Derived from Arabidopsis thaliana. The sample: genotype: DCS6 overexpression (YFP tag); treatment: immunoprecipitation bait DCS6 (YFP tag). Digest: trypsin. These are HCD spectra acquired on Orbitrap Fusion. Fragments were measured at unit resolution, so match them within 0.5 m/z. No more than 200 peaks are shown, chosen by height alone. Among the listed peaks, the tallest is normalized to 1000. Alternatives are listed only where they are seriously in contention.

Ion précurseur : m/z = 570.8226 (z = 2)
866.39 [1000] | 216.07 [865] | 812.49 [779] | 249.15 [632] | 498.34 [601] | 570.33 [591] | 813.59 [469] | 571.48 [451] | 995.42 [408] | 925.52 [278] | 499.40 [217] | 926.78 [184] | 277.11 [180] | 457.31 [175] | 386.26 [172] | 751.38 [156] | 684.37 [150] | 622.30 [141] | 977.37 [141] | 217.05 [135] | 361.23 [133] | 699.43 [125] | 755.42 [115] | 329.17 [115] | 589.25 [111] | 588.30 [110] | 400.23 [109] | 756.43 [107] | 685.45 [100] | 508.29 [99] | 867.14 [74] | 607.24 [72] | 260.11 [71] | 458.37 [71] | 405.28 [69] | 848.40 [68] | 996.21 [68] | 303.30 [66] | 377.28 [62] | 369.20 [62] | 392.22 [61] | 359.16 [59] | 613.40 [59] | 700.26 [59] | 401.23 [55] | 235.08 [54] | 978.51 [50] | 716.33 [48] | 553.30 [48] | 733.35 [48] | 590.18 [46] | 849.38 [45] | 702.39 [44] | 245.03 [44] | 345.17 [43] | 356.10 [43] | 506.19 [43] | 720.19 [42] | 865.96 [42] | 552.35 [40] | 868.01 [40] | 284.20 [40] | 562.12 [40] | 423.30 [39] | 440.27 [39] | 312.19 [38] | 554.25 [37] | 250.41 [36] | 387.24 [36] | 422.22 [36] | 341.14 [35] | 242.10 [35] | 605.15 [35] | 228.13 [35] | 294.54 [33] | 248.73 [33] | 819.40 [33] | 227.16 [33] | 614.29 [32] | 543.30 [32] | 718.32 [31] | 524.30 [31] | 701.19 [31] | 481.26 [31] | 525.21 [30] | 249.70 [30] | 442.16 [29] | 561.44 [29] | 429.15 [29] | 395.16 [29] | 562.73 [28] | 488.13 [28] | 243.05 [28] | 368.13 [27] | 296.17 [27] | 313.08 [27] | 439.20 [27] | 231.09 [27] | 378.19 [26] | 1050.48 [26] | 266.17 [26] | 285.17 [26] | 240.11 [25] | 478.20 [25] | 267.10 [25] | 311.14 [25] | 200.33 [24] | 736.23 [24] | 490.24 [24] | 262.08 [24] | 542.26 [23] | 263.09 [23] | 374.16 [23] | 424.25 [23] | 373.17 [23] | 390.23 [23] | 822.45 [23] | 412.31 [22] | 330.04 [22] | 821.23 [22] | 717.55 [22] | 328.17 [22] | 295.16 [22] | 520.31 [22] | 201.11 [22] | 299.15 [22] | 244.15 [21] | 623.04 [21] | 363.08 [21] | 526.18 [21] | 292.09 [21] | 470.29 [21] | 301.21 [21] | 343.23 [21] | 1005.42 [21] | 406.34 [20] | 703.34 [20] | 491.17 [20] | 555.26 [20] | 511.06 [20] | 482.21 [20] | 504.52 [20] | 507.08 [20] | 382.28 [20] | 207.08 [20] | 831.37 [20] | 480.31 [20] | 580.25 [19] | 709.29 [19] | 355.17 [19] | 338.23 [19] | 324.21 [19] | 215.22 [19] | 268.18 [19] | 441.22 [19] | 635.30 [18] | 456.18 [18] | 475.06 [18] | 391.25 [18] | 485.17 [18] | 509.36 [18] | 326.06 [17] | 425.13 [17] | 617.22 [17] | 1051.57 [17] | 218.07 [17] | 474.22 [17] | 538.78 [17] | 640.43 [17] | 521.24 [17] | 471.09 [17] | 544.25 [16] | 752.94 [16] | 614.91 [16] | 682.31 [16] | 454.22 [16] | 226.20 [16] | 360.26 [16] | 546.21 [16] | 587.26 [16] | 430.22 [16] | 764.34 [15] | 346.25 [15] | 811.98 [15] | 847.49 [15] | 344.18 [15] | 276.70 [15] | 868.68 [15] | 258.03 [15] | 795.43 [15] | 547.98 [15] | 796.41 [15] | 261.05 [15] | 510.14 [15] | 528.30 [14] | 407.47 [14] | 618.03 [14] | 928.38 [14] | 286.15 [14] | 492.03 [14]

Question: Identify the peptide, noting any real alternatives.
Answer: TNIGAADPLIR 99%

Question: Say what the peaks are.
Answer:
b(2): 216.07
a(3): 301.21
b(3)-H2O: 311.14
b(3)-NH3: 312.19
b(3): 329.17
b(4)-H2O: 368.13
b(4)-NH3: 369.20
b(4): 386.26
b(4)+i: 387.24
b(5)-H2O: 439.20
b(5): 457.31
b(5)+i: 458.37
y(4): 498.34
y(4)+i: 499.40
y(5): 613.40
y(6): 684.37
y(7): 755.42
y(8): 812.49
y(8)+i: 813.59
y(9): 925.52

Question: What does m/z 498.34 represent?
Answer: The ion at m/z 498.34 is y(4), corresponding to the last 4 residues (PLIR), charge 1+.